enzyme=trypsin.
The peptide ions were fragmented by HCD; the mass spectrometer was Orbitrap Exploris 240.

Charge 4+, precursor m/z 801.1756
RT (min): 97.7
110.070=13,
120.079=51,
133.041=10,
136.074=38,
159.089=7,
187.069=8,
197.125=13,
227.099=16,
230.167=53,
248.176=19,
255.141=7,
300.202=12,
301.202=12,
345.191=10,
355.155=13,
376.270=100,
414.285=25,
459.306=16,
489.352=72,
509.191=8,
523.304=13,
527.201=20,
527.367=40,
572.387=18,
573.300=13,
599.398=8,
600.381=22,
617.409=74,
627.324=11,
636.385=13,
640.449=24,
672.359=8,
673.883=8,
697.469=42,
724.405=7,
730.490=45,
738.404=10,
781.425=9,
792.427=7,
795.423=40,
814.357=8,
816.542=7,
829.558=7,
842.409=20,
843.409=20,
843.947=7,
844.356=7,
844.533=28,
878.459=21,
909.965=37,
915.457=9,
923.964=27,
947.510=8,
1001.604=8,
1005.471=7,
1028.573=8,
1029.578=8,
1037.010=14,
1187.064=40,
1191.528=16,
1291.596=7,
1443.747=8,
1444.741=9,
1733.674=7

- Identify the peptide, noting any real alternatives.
  [TMT6plex]-ALILGFMAGSRENPC[Carbamidomethyl]PEQGDVIQIK[TMT6plex]
Match confidence: 0.99

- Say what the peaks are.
  376.270 (y1); 617.409 (y3); 489.352 (y2); 230.167 (tag ion); 120.079 (imm F); 730.490 (y4); 697.469 (b5); 527.367 (b3); 795.423 (b13++); 1187.064 (b20++); 844.533 (b6); 923.964 (b15++); 414.285 (b2); 640.449 (b4); 600.381 (y3-NH3); 527.201 (internal PEQGD); 227.099 (internal PE); 1037.010 (b17++); 355.155 (internal PEQ); 301.202 (b1); 738.404 (b12++); 133.041 (imm C(cam)); 915.457 (b15-NH3++); 1001.604 (y7); 599.398 (y3-H2O); 673.883 (b11++); 829.558 (y5); 843.947 (b14++); 816.542 (a6)

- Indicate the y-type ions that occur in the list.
  y1, y2, y3, y4, y5 and y7.

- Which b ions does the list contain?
  b1, b2, b3, b4, b5, b6, b11, b12, b13, b14, b15, b17 and b20.

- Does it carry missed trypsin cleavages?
  After R11; 1 in total.